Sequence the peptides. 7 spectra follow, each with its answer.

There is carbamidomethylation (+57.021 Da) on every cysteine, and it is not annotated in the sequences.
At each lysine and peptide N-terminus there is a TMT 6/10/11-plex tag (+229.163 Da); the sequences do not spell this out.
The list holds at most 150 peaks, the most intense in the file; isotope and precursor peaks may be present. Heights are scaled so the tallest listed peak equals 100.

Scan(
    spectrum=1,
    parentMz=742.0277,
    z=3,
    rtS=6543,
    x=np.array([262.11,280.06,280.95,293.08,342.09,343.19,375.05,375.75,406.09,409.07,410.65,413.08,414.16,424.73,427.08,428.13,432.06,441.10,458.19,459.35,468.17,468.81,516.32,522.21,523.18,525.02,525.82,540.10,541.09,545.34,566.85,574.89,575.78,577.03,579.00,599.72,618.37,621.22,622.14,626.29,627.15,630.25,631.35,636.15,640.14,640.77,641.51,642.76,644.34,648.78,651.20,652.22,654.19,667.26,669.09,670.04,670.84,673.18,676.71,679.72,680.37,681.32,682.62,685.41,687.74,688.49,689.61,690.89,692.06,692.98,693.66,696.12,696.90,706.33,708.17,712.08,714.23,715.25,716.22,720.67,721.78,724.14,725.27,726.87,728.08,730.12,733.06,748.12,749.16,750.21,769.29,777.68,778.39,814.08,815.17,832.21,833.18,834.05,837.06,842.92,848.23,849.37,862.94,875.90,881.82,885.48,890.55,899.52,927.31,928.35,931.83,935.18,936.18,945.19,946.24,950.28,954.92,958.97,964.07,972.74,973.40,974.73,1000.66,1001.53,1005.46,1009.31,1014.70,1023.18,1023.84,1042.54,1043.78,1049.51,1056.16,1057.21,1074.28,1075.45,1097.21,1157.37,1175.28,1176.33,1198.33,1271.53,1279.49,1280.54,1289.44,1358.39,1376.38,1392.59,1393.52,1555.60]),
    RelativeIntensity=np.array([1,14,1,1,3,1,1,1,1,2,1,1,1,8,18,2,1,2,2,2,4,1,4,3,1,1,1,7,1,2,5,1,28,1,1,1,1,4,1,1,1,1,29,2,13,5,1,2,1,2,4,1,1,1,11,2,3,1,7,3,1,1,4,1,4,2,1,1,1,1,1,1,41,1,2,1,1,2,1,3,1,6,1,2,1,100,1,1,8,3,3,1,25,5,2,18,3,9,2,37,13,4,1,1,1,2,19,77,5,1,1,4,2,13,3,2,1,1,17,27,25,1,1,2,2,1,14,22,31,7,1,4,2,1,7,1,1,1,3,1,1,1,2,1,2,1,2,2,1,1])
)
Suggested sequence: DLYQVSNTELYEIFTC
Assignment confidence: high, 90%
Mods: only the fixed ones | Elemental formula: C97[13C]4H151N20[15N]O33S | Monoisotopic mass: 2223.0608 Da | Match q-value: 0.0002 | Protein: Dihydropyrimidinase-related protein 3 (Dpysl3, Q62188) | Location: 172-187 | Species: Mus musculus | Residues whose order the peaks leave open: D1-Y3
Peak labels: 280.06 [y2] | 427.08 [y3] | 540.10 [y4] | 669.09 [y5] | 832.21 [y6] | 945.19 [y7] | 1074.28 [y8] | 1175.28 [y9] | 621.22 [b3] | 749.16 [b4] | 848.23 [b5] | 935.18 [b6] | 1049.51 [b7] | 575.78 [b8^2+] | 1279.49 [b9] | 640.14 [b9^2+] | 696.90 [b10^2+] | 778.39 [b11^2+] | 842.92 [b12^2+] | 899.52 [b13^2+] | 972.74 [b14^2+] | 1023.84 [b15^2+] | 409.07 [y3-H2O] | 522.21 [y4-H2O] | 651.20 [y5-H2O] | 927.31 [y7-H2O] | 566.85 [b8-H2O^2+] | 631.35 [b9-H2O^2+] | 687.74 [b10-H2O^2+] | 769.29 [b11-H2O^2+] | 834.05 [b12-H2O^2+] | 890.55 [b13-H2O^2+] | 964.07 [b14-H2O^2+] | 1014.70 [b15-H2O^2+] | 428.13 [y3 13C] | 523.18 [y4-H2O 13C] | 541.09 [y4 13C] | 622.14 [b3 13C] | 652.22 [y5-H2O 13C] | 670.04 [y5 13C] | 750.21 [b4 13C] | 833.18 [y6 13C] | 849.37 [b5 13C] | 928.35 [y7-H2O 13C] | 936.18 [b6 13C] | 946.24 [y7 13C] | 1075.45 [y8 13C] | 1176.33 [y9 13C] | 1280.54 [b9 13C]

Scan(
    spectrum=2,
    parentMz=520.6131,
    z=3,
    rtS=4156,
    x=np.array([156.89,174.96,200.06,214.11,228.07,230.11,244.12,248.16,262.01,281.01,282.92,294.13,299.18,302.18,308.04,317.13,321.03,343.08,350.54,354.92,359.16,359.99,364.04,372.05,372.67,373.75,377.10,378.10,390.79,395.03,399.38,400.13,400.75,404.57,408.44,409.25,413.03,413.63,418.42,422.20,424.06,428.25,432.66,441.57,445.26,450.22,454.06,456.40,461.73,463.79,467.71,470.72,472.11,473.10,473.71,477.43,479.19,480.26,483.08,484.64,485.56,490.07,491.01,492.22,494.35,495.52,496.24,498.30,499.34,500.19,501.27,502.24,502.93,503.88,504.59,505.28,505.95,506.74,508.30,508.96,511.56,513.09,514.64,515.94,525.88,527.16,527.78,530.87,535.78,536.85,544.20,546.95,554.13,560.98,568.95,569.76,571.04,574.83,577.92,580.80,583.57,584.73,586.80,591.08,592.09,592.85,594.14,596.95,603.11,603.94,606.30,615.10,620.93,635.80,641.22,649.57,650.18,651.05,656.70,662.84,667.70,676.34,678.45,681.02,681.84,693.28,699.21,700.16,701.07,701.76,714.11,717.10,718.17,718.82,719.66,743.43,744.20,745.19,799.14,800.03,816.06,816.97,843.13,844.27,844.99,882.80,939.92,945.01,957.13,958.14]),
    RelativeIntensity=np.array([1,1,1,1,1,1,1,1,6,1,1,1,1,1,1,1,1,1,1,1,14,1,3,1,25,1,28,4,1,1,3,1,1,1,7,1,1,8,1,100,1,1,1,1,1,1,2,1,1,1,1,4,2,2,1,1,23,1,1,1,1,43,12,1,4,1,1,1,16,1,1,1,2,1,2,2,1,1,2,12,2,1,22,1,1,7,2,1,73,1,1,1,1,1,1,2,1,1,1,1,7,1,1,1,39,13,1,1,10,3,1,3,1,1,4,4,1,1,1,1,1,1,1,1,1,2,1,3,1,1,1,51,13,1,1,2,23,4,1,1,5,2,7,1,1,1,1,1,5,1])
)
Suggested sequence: SPSNEVNLLDSR
Assignment confidence: very high, 99%
Mods: only the fixed ones | Elemental formula: C62[13C]4H111N18[15N]O24 | Monoisotopic mass: 1558.8154 Da | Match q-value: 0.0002 | Residues whose order the peaks leave open: S1-N4
Peak labels: 262.01 [y2] | 377.10 [y3] | 490.07 [y4] | 603.11 [y5] | 717.10 [y6] | 359.16 [y6^2+] | 816.06 [y7] | 408.44 [y7^2+] | 615.10 [b4] | 744.20 [b5] | 372.67 [b5^2+] | 843.13 [b6] | 422.20 [b6^2+] | 957.13 [b7] | 479.19 [b7^2+] | 535.78 [b8^2+] | 592.09 [b9^2+] | 649.57 [b10^2+] | 693.28 [b11^2+] | 472.11 [y4-H2O] | 700.16 [y6-NH3] | 514.64 [precursor-H2O^3+] | 378.10 [y3 13C] | 491.01 [y4 13C] | 603.94 [y5 13C] | 701.07 [y6-NH3 13C] | 718.17 [y6 13C] | 745.19 [b5 13C] | 816.97 [y7 13C] | 844.27 [b6 13C] | 958.14 [b7 13C]

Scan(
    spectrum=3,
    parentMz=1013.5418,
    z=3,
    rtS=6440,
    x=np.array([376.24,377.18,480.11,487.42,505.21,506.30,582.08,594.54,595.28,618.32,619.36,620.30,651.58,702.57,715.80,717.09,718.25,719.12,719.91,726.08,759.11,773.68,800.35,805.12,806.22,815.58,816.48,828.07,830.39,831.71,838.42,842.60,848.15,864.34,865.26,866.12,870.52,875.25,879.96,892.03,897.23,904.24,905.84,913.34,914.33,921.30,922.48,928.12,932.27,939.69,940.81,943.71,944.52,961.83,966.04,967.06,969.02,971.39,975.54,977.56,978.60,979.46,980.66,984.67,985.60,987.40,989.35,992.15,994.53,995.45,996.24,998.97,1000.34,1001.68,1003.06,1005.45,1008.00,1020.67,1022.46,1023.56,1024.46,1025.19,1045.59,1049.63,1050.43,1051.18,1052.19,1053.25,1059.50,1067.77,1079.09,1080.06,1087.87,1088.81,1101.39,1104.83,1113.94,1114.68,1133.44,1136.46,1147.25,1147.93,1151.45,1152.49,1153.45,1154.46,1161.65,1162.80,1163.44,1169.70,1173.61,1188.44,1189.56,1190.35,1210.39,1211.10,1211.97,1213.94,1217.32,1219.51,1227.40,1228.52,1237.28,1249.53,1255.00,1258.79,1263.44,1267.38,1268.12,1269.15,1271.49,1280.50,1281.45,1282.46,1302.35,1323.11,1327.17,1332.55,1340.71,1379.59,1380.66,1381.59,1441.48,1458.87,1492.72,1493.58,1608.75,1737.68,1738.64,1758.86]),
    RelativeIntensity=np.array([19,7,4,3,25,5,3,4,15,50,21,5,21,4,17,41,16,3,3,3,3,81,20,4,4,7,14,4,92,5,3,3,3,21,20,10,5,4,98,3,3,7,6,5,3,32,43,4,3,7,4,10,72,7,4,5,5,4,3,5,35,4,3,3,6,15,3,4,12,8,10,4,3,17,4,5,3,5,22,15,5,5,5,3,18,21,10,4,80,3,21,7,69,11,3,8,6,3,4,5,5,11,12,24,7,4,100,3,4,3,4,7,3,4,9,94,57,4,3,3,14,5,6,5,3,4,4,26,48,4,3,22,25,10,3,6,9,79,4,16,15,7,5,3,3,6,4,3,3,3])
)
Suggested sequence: SYPVEVFHLEDIVEETGFVLEK with an M+1 precursor
Assignment confidence: very high, 99%
Mods: only the fixed ones | Elemental formula: C136[13C]8H219N27[15N]2O42 | Monoisotopic mass: 3036.6102 Da | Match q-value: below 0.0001 | Protein: ATP-dependent RNA helicase DHX29 (Dhx29, Q6PGC1) | Location: 757-778 | Species: Mus musculus | Residues whose order the peaks leave open: S1-Y2, P3-F7
Peak labels: 376.24 [y1] | 505.21 [y2] | 618.32 [y3] | 717.09 [y4] | 864.34 [y5] | 921.30 [y6] | 1022.46 [y7] | 1151.45 [y8] | 1280.50 [y9] | 1379.59 [y10] | 1492.72 [y11] | 994.53 [y15^2+] | 480.11 [b2] | 1051.18 [b7] | 1188.44 [b8] | 651.58 [b9^2+] | 715.80 [b10^2+] | 773.68 [b11^2+] | 830.39 [b12^2+] | 879.96 [b13^2+] | 943.71 [b14^2+] | 1059.50 [b16^2+] | 1087.87 [b17^2+] | 1211.10 [b19^2+] | 1267.38 [b20^2+] | 506.30 [y2 13C] | 619.36 [y3 13C] | 718.25 [y4 13C] | 1023.56 [y7 13C] | 1052.19 [b7 13C] | 1189.56 [b8 13C] | 1380.66 [y10 13C]

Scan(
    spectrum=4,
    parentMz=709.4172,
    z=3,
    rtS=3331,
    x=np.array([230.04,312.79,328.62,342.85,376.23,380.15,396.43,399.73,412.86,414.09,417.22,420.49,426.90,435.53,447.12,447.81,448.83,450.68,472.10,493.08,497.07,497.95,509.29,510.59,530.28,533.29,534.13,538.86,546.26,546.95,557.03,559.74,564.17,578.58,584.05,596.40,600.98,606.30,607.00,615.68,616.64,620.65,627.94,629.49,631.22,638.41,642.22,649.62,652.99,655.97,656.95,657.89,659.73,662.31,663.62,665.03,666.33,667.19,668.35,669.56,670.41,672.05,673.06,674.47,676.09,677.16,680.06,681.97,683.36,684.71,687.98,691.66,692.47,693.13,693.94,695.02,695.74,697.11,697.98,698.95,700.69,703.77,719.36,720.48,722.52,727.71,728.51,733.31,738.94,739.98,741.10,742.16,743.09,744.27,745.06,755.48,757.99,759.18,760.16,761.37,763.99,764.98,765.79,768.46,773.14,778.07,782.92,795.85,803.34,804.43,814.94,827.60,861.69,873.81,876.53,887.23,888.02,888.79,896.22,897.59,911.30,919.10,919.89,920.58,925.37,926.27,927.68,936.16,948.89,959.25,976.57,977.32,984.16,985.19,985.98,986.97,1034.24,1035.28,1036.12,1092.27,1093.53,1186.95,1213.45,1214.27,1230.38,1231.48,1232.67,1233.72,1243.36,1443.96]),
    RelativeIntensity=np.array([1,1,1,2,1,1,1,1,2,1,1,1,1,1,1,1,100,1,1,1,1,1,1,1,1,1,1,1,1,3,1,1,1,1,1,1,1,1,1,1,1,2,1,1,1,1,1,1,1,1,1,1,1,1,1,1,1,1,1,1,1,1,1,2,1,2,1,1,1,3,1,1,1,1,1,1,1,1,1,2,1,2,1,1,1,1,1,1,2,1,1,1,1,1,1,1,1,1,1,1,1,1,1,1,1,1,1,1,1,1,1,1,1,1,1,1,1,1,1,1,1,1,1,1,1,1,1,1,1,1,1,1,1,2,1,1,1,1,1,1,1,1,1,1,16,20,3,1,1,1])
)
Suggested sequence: PKPDPVFQSPSTVLR
Assignment confidence: high, 85%
Mods: only the fixed ones | Elemental formula: C92[13C]8H162N22[15N]2O26 | Monoisotopic mass: 2125.2301 Da | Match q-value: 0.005 | Protein: Eukaryotic translation initiation factor 4 gamma 3 (Eif4g3, Q80XI3) | Location: 222-236 | Species: Mus musculus | Residues whose order the peaks leave open: P1-D4, P5-V6, S9-R15
Peak labels: 1230.38 [y11] | 448.83 [b4^2+] | 546.95 [b6^2+] | 620.65 [b7^2+] | 684.71 [b8^2+]

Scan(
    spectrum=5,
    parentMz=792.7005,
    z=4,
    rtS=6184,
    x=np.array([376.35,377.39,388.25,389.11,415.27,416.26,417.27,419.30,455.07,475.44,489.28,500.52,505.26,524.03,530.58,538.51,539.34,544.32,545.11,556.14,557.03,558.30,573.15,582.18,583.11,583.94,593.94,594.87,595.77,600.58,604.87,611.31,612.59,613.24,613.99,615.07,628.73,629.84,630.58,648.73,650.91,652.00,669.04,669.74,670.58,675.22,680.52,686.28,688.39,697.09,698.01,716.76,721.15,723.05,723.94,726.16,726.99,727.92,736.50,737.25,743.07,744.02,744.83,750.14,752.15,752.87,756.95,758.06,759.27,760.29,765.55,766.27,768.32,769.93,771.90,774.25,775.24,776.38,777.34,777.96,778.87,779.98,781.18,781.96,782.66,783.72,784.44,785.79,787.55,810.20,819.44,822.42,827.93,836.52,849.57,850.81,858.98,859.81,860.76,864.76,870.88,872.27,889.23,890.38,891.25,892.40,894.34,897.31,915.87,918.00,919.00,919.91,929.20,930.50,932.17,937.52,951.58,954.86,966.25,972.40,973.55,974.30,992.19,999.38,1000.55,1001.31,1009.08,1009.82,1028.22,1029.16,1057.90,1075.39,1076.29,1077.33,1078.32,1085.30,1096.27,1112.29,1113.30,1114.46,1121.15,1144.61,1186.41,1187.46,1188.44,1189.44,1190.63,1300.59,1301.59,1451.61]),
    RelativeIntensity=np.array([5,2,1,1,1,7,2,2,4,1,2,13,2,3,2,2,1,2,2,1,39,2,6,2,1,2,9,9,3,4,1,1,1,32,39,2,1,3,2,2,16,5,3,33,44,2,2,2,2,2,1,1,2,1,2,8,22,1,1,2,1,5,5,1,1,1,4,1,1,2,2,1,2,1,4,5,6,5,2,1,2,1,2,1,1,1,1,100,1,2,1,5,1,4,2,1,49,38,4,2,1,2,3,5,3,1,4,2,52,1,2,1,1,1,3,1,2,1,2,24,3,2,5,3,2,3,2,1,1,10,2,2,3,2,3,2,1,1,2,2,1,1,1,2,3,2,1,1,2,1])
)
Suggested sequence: SVPSPACALLLLFPLTAQHENFRK
Assignment confidence: very high, 99%
Mods: only the fixed ones | Elemental formula: C140[13C]8H237N35[15N]2O37S | Monoisotopic mass: 3166.7731 Da | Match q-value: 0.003 | Protein: Ubiquitin carboxyl-terminal hydrolase isozyme L1 (Uchl1, Q9R0P9) | Location: 41-64 | Species: Mus musculus | Residues whose order the peaks leave open: S1-V2, P3-A8, P14-E20, N21-R23
Peak labels: 376.35 [y1] | 785.79 [y11^2+] | 858.98 [y12^2+] | 915.87 [y13^2+] | 972.40 [y14^2+] | 416.26 [b2] | 999.38 [b8] | 500.52 [b8^2+] | 557.03 [b9^2+] | 1188.44 [b20^2+] | 377.39 [y1 13C] | 417.27 [b2 13C] | 1000.55 [b8 13C]

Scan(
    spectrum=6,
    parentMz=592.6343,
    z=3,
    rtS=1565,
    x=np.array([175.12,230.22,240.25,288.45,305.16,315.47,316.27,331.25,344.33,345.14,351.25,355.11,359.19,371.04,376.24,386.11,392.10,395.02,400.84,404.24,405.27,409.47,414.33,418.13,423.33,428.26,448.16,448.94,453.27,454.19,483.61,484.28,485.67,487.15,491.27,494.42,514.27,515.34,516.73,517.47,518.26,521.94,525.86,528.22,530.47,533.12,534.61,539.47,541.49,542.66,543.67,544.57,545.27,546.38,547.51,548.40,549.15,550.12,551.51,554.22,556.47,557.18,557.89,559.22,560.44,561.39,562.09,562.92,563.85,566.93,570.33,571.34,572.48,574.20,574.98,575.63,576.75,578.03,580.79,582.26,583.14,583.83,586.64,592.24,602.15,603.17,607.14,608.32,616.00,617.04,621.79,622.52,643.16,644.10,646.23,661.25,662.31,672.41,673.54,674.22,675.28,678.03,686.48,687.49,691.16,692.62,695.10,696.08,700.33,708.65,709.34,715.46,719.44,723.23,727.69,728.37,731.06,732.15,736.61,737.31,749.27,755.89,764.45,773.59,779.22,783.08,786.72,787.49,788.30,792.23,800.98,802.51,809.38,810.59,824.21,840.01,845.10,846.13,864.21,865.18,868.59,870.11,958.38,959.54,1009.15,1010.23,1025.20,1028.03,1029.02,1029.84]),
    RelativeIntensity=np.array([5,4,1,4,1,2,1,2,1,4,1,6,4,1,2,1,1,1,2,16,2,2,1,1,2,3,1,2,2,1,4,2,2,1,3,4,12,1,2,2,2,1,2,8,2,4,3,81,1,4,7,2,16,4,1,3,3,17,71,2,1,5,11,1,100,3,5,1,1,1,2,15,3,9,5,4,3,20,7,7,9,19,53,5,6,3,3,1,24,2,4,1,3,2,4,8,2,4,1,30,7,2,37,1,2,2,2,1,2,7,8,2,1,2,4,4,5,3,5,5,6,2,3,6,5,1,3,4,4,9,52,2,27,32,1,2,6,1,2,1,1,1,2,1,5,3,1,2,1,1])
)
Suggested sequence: EGEENGLRQETQR with an M+1 precursor
Assignment confidence: very high, 99%
Mods: only the fixed ones | Elemental formula: C68[13C]4H120N23[15N]O28 | Monoisotopic mass: 1773.8808 Da | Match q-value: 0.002 | Protein: R3H domain-containing protein 2 (R3hdm2, Q80TM6) | Location: 44-56 | Species: Mus musculus | Residues whose order the peaks leave open: G2-E3, N5-R8, Q9-E10, T11-Q12
Peak labels: 175.12 [y1] | 404.24 [y3] | 661.25 [y5] | 551.51 [y9^2+] | 616.00 [y10^2+] | 709.34 [y12^2+] | 359.19 [b1] | 545.27 [b3] | 674.22 [b4] | 557.89 [b8^2+] | 686.48 [b10^2+] | 800.98 [b12^2+] | 792.23 [b12-H2O^2+ or b12-NH3^2+] | 586.64 [precursor-H2O^3+] | 405.27 [y3 13C] | 546.38 [b3 13C] | 662.31 [y5 13C] | 675.28 [b4 13C]

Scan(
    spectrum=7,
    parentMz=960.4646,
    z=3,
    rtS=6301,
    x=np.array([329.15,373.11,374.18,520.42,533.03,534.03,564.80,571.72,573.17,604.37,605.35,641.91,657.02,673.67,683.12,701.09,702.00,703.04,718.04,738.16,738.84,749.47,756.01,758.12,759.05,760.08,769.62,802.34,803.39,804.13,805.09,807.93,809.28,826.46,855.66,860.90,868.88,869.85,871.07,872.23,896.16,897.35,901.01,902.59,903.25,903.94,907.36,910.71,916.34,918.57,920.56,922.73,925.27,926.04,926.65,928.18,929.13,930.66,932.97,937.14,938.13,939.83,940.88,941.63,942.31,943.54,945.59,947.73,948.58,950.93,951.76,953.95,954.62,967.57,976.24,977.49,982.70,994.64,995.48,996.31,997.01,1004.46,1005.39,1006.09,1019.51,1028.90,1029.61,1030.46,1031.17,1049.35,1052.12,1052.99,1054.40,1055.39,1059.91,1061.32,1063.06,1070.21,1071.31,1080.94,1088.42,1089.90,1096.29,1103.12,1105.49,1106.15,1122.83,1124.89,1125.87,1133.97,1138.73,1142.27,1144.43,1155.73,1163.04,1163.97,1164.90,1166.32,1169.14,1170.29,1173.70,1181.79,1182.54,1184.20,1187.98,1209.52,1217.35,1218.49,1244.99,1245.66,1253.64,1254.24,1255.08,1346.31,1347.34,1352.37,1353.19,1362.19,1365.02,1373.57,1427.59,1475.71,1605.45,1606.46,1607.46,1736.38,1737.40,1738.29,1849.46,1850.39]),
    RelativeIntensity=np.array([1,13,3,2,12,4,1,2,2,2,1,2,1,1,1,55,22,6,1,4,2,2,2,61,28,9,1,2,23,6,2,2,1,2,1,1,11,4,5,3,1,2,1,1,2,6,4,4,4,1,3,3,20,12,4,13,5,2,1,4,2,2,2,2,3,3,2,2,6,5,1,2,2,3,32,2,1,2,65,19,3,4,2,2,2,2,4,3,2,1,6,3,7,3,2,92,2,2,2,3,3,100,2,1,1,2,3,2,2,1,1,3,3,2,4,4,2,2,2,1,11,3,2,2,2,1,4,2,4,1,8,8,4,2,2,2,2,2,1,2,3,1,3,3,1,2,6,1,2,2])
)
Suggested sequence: SFQYADIYEQMMLTGLGPACPTR with an M+1 precursor
Assignment confidence: very high, 99%
Mods: only the fixed ones | Elemental formula: C124[13C]4H197N30[15N]O38S3 | Monoisotopic mass: 2877.3702 Da | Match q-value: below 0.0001 | Protein: Microtubule-associated protein 1A (Map1a, Q9QYR6) | Location: 1935-1957 | Species: Mus musculus | Residues whose order the peaks leave open: S1-I7, Q10-M11, P18-A19, P21-R23
Peak labels: 373.11 [y3] | 533.03 [y4] | 701.09 [y6] | 758.12 [y7] | 928.18 [y9] | 1142.27 [y11] | 571.72 [y11^2+] | 1054.40 [b7] | 1217.35 [b8] | 1346.31 [b9] | 1605.45 [b11] | 803.39 [b11^2+] | 868.88 [b12^2+] | 925.27 [b13^2+] | 976.24 [b14^2+] | 1004.46 [b15^2+] | 1061.32 [b16^2+] | 1089.90 [b17^2+] | 1173.70 [b19^2+] | 1253.64 [b20^2+] | 995.48 [b15-H2O^2+] | 374.18 [y3 13C] | 534.03 [y4 13C] | 702.00 [y6 13C] | 759.05 [y7 13C] | 929.13 [y9 13C] | 1055.39 [b7 13C] | 1218.49 [b8 13C] | 1347.34 [b9 13C] | 1606.46 [b11 13C]

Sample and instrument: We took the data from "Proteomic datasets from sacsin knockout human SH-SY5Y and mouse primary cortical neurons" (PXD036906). The biological source of the sample is Mus musculus. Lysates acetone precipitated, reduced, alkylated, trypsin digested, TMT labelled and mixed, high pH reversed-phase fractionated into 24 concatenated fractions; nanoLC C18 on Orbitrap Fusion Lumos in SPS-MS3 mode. The digest was prepared with trypsin. The spectra were recorded with CID fragmentation. Fragment tolerance: 0.5 m/z.